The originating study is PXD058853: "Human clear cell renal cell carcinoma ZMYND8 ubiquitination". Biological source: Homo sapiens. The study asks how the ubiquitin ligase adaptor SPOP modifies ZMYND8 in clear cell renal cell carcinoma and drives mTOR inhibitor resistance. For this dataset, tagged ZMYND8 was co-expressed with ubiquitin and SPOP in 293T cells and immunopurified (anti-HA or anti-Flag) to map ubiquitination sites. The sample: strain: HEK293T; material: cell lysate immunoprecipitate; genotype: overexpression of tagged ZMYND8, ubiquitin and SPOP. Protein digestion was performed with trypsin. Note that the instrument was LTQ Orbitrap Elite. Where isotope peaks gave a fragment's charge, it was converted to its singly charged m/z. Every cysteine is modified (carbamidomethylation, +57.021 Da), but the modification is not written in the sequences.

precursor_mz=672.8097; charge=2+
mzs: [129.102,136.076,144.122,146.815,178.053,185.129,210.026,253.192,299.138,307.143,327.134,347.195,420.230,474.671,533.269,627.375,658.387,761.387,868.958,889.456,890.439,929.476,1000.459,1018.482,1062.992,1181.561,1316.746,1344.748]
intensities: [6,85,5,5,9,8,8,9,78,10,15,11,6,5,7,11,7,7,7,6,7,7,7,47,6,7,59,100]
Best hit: YYEQDLWAEK (99%)
Theoretical neutral mass: 1343.6034 Da; Mass error: +1.1 ppm; Cleavages seen: 6 of 9; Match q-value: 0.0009; Taxon: Homo sapiens; Neutral mass: 1343.605 Da; Stretches of unproven order: D5-L6, A8-K10
Fragment assignments:
y1-18: 129.102
immonium Y: 136.076
a2: 299.138
b2: 327.134
y3: 347.195
y4: 533.269
y6: 761.387
y7: 889.456
y8-18: 1000.459
y8: 1018.482
y9: 1181.561